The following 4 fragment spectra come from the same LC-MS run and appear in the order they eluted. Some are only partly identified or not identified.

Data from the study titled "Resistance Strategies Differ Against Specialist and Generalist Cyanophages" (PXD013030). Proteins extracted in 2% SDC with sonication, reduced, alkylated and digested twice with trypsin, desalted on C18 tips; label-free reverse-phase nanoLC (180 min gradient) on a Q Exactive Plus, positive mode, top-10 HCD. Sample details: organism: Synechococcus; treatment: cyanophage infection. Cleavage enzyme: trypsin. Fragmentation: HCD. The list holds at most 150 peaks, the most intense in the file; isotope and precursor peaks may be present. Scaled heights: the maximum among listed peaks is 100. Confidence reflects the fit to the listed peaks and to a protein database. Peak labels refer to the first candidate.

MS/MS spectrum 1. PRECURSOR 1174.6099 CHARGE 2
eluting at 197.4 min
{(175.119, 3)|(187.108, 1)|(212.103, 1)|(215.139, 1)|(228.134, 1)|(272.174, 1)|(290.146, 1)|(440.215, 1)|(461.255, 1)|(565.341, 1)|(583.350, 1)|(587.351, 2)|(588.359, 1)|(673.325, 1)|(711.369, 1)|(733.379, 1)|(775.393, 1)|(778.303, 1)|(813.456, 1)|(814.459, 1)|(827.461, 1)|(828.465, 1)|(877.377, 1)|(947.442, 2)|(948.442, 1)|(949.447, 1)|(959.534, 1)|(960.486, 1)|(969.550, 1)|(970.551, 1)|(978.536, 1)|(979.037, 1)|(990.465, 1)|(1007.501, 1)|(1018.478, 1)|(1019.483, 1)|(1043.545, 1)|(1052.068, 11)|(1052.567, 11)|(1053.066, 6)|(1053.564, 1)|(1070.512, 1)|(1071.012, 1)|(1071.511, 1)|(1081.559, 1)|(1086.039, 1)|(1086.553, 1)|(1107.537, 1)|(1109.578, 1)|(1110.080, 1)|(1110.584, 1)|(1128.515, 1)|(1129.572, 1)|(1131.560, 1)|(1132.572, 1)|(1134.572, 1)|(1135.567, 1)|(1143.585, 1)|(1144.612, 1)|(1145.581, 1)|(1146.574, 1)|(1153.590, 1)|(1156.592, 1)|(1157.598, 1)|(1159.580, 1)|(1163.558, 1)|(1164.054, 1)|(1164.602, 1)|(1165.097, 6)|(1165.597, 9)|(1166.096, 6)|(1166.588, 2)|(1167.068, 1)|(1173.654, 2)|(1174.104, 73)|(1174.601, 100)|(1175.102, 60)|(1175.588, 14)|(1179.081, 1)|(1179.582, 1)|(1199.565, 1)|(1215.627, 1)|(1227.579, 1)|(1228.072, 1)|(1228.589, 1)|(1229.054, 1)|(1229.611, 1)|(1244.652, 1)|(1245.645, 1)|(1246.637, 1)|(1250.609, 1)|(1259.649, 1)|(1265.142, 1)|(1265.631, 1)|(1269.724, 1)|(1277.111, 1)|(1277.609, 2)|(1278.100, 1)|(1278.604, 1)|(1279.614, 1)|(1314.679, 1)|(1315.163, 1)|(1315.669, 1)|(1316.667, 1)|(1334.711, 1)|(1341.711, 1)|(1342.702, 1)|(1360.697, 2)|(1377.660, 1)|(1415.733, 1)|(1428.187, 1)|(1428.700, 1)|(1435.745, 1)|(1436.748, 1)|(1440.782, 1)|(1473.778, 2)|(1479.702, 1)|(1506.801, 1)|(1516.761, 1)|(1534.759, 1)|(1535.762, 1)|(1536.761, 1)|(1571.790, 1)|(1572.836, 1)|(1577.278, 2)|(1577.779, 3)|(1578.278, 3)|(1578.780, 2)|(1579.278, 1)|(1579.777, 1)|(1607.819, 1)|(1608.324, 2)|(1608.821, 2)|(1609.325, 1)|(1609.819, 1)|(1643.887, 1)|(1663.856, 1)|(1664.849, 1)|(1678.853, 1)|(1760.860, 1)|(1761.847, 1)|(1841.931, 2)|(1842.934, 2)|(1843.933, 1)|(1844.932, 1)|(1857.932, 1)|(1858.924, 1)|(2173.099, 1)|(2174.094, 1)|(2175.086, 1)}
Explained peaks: 175.119 [y1+]; 587.351 [y5+]; 813.456 [y7+]; 969.550 [y8+]; 1245.645 [y10+]; 978.536 [y18++]; 1052.068 [y19++]; 1109.578 [y20++]; 1534.759 [b14+]; 1760.860 [b16+]; 2173.099 [b20+]; 1081.559 [y9-NH3+]; 1341.711 [y11-NH3+]; 1440.782 [y12-NH3+]; 1043.545 [y19-NH3++]; 1516.761 [b14-H2O+]; 1165.097 [precursor-H2O++]; 1174.104 [precursor++]; 588.359 [y5+ M+1]; 814.459 [y7+ M+1]; 970.551 [y8+ M+1]; 979.037 [y18++ M+1]; 1052.567 [y19++ M+1]; 1053.066 [y19++ M+2]; 1053.564 [y19++ M+3]; 1110.080 [y20++ M+1]; 1110.584 [y20++ M+2]; 1165.597 [precursor-H2O++ M+1]; 1166.096 [precursor-H2O++ M+2]; 1166.588 [precursor-H2O++ M+3]; 1174.601 [precursor++ M+1]; 1175.102 [precursor++ M+2]; 1246.637 [y10+ M+1]; 1535.762 [b14+ M+1]; 1536.761 [b14+ M+2]; 2174.094 [b20+ M+1]; 2175.086 [b20+ M+2]
Top candidate: EDFGPSSGIVLFERPEALVER via the M+1 peak 90%
Modified residues: none
Observed mass: 2347.205 Da (M+1 peak)

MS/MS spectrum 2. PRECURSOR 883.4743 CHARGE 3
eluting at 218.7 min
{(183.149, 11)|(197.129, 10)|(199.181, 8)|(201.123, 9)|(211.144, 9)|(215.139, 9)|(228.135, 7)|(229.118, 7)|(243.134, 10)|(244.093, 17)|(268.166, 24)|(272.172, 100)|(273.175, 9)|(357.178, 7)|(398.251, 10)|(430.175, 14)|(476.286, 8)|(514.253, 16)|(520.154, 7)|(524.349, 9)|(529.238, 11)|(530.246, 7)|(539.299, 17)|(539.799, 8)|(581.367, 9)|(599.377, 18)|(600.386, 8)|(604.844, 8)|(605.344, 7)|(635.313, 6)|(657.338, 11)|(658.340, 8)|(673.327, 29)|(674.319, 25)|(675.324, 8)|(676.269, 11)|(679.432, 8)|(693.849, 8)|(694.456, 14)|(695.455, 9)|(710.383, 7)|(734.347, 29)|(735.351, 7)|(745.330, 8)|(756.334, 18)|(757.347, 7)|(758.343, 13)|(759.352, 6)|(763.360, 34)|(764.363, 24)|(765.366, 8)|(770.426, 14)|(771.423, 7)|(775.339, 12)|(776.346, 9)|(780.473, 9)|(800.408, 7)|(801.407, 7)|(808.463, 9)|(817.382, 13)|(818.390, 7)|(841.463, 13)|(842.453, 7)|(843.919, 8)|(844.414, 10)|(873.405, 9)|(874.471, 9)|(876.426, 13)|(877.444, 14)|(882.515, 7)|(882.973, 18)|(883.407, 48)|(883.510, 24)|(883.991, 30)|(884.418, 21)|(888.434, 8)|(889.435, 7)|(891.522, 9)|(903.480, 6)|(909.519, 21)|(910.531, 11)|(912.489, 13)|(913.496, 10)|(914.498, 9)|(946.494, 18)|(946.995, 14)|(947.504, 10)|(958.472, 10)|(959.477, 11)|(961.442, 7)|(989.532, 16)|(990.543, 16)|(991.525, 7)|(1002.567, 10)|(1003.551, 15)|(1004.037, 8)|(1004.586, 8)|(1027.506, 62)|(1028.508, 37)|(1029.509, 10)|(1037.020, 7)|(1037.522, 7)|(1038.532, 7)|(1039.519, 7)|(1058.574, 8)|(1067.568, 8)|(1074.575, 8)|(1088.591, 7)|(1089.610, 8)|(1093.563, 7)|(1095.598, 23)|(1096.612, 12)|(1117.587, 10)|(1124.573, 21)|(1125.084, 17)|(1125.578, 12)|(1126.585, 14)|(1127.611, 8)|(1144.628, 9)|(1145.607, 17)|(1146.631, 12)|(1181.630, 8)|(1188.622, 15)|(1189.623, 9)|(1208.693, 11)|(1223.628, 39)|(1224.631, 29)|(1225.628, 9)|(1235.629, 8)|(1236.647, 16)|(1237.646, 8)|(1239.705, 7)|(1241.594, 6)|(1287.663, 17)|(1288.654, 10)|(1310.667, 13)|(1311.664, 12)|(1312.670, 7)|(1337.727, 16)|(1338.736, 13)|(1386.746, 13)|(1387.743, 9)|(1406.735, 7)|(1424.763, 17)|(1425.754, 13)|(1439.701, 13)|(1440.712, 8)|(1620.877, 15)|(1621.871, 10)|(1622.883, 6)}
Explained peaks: 272.172 [y2+]; 817.382 [y7+]; 1027.506 [y9+]; 514.253 [y9++]; 1126.585 [y10+]; 1223.628 [y11+]; 1310.667 [y12+]; 1439.701 [y13+]; 398.251 [b3+]; 679.432 [b6+]; 808.463 [b7+]; 909.519 [b8+]; 1095.598 [b9+]; 1208.693 [b10+]; 604.844 [b10++]; 1337.727 [b11+]; 1424.763 [b12+]; 1620.877 [b14+]; 1188.622 [b21++]; 891.522 [b8-H2O+]; 539.299 [b9-H2O++]; 1406.735 [b12-H2O+]; 780.473 [a7+]; 877.444 [precursor-NH3+++]; 273.175 [y2+ M+1]; 539.799 [b9-H2O++ M+1]; 605.344 [b10++ M+1]; 818.390 [y7+ M+1]; 910.531 [b8+ M+1]; 1028.508 [y9+ M+1]; 1029.509 [y9+ M+2]; 1224.631 [y11+ M+1]; 1225.628 [y11+ M+2]; 1311.664 [y12+ M+1]; 1312.670 [y12+ M+2]; 1338.736 [b11+ M+1]; 1440.712 [y13+ M+1]; 1621.871 [b14+ M+1]; 1622.883 [b14+ M+2]
Top candidate: RLQPALETWLESPVPLIDSDDPR via the M+1 peak 90%
Modified residues: none
Observed mass: 2647.401 Da (M+1 peak)

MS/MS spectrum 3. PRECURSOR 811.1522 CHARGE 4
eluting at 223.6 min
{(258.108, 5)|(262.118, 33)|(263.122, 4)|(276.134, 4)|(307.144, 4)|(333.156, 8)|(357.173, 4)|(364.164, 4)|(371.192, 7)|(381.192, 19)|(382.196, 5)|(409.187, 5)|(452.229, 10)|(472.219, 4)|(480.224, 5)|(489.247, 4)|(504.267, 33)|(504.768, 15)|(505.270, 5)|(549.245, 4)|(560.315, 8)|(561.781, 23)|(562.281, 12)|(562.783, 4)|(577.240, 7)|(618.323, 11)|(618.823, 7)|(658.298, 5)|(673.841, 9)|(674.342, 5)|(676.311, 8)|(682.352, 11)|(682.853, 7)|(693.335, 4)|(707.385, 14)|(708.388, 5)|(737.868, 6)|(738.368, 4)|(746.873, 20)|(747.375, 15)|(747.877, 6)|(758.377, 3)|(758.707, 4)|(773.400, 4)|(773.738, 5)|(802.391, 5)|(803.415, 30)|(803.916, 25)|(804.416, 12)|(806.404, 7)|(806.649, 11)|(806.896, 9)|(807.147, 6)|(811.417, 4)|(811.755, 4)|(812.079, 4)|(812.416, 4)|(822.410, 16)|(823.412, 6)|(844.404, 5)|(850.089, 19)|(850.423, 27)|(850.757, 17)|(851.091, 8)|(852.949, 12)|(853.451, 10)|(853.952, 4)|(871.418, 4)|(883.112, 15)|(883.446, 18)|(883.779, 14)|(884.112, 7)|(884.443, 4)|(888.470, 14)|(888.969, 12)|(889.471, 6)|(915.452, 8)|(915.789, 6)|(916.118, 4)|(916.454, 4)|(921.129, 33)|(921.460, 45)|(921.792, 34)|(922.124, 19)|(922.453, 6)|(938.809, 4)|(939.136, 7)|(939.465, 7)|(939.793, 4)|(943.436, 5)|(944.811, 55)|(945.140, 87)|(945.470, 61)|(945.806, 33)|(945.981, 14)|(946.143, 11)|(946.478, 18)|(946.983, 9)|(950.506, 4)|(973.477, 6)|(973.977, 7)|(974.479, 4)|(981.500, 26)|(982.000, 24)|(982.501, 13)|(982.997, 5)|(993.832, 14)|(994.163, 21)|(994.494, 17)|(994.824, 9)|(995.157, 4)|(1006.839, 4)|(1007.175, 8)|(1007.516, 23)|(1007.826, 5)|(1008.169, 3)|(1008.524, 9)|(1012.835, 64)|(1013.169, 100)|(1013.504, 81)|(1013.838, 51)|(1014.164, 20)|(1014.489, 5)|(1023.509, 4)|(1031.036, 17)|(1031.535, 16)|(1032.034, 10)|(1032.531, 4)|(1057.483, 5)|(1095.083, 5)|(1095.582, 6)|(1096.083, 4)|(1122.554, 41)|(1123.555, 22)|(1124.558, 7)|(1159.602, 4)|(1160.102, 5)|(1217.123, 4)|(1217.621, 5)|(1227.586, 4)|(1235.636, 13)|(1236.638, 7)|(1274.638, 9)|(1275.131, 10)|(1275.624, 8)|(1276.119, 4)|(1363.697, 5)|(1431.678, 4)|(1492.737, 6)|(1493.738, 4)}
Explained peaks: 560.315 [y6+]; 707.385 [y7+]; 822.410 [y8+]; 950.506 [y9+]; 504.267 [y10++]; 1122.554 [y11+]; 561.781 [y11++]; 1235.636 [y12+]; 618.323 [y12++]; 1363.697 [y13+]; 682.352 [y13++]; 1492.737 [y14+]; 746.873 [y14++]; 803.415 [y15++]; 852.949 [y16++]; 888.470 [y17++]; 981.500 [y19++]; 1031.036 [y20++]; 1095.083 [y21++]; 1159.602 [y22++]; 773.400 [y22+++]; 1217.123 [y23++]; 1274.638 [y24++]; 850.089 [y24+++]; 883.112 [y25+++]; 921.129 [y26+++]; 944.811 [y27+++]; 993.832 [y28+++]; 1012.835 [y29+++]; 262.118 [b3+]; 409.187 [b4+]; 480.224 [b5+]; 693.335 [b7+]; 673.841 [y13-NH3++]; 737.868 [y14-H2O++]; 577.240 [b6-NH3+]; 676.311 [b7-NH3+]; 381.192 [a4+]; 452.229 [a5+]; 806.404 [precursor-H2O++++]; 806.649 [precursor-NH3++++]; 258.108 [internal-EQ]; 276.134 [internal-GFA]; 333.156 [internal-FAN]; 371.192 [internal-IEQ]; 263.122 [b3+ M+1]; 382.196 [a4+ M+1]; 504.768 [y10++ M+1]; 505.270 [y10++ M+2]; 562.281 [y11++ M+1]; 562.783 [y11++ M+2]; 618.823 [y12++ M+1]; 674.342 [y13-NH3++ M+1]; 682.853 [y13++ M+1]; 708.388 [y7+ M+1]; 738.368 [y14-H2O++ M+1]; 747.375 [y14++ M+1]; 747.877 [y14++ M+2]; 773.738 [y22+++ M+1]; 803.916 [y15++ M+1]; 804.416 [y15++ M+2]; 806.896 [precursor-NH3++++ M+1]; 807.147 [precursor-NH3++++ M+2]; 823.412 [y8+ M+1]; 850.423 [y24+++ M+1]; 850.757 [y24+++ M+2]; 851.091 [y24+++ M+3]; 853.451 [y16++ M+1]; 853.952 [y16++ M+2]; 883.446 [y25+++ M+1]; 883.779 [y25+++ M+2]; 884.112 [y25+++ M+3]; 888.969 [y17++ M+1]; 889.471 [y17++ M+2]; 921.460 [y26+++ M+1]; 921.792 [y26+++ M+2]; 922.124 [y26+++ M+3]; 945.140 [y27+++ M+1]; 945.470 [y27+++ M+2]; 945.806 [y27+++ M+3]; 982.000 [y19++ M+1]; 982.501 [y19++ M+2]; 982.997 [y19++ M+3]; 994.163 [y28+++ M+1]; 994.494 [y28+++ M+2]; 994.824 [y28+++ M+3]; 1013.169 [y29+++ M+1]; 1013.504 [y29+++ M+2]; 1013.838 [y29+++ M+3]; 1031.535 [y20++ M+1]; 1032.034 [y20++ M+2]; 1032.531 [y20++ M+3]; 1095.582 [y21++ M+1]; 1096.083 [y21++ M+2]; 1123.555 [y11+ M+1]; 1124.558 [y11+ M+2]; 1160.102 [y22++ M+1]; 1217.621 [y23++ M+1]; 1236.638 [y12+ M+1]; 1275.131 [y24++ M+1]; 1275.624 [y24++ M+2]; 1276.119 [y24++ M+3]; 1493.738 [y14+ M+1]
Top candidate: GFGFANVDDEKVADAVIEQLN[Deamidated]GKDFGGSALR via the M+1 peak 90%
Modified residues: deamidation on N21
Observed mass: 3240.580 Da (M+1 peak)

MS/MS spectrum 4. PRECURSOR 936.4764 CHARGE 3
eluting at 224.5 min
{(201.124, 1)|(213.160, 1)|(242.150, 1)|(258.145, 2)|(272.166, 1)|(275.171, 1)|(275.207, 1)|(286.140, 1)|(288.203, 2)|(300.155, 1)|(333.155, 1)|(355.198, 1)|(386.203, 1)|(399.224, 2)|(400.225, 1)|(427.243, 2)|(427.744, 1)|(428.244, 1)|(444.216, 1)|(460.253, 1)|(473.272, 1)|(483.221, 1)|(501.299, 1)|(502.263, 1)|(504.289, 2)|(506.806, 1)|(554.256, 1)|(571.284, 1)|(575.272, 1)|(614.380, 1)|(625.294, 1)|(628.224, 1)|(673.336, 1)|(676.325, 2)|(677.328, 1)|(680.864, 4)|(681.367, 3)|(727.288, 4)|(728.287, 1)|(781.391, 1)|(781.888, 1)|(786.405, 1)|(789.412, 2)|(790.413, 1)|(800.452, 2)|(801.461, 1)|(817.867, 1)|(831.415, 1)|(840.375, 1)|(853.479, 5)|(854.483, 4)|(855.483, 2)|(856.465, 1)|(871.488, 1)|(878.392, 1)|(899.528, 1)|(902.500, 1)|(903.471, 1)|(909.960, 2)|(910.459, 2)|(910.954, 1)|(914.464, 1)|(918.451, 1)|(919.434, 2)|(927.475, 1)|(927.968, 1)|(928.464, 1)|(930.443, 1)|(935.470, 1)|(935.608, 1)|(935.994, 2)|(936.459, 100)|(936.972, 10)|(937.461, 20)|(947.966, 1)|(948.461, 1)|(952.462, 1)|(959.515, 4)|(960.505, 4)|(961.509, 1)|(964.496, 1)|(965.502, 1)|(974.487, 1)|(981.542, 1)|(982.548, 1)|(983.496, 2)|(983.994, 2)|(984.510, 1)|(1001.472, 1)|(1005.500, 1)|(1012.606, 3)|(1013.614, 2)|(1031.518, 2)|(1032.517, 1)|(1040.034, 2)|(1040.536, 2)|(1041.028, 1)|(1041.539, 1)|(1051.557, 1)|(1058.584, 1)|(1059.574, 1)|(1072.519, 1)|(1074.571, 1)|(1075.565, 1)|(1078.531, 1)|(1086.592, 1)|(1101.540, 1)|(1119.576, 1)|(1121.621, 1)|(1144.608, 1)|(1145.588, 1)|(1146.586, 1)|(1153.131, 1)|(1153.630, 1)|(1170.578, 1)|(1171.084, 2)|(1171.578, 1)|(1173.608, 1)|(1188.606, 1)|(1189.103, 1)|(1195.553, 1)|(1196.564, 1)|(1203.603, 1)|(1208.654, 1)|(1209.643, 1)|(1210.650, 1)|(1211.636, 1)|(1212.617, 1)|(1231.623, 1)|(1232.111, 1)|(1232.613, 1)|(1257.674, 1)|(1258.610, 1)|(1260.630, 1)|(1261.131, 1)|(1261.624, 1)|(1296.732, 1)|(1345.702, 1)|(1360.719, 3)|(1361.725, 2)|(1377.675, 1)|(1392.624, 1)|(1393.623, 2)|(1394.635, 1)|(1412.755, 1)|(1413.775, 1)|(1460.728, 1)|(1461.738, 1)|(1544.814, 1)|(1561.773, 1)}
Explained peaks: 275.207 [y2+]; 501.299 [y4+]; 614.380 [y5+]; 800.452 [y7+]; 899.528 [y8+]; 1012.606 [y9+]; 506.806 [y9++]; 947.966 [y17++]; 983.496 [y18++]; 1040.034 [y19++]; 1211.636 [y23++]; 1360.719 [y26++]; 258.145 [b3+]; 386.203 [b4+]; 571.284 [b6+]; 1101.540 [b12+]; 242.150 [y4-H2O++]; 1145.588 [y10-H2O+]; 974.487 [y18-H2O++]; 1031.518 [y19-NH3++]; 1074.571 [y20-H2O++]; 483.221 [b5-NH3+]; 554.256 [b6-NH3+]; 625.294 [b7-NH3+]; 286.140 [internal-VAD]; 300.155 [internal-ADL]; 355.198 [internal-PEK]; 399.224 [internal-IVAD]; 400.225 [internal-IVAD M+1]; 801.461 [y7+ M+1]; 948.461 [y17++ M+1]; 983.994 [y18++ M+1]; 1013.614 [y9+ M+1]; 1040.536 [y19++ M+1]; 1146.586 [y10-H2O+ M+1]
Top candidate: SGLQNAASIAGMVLTTEC[Trioxidation]IVADLPEKK 45%
Observed mass: 2806.407 Da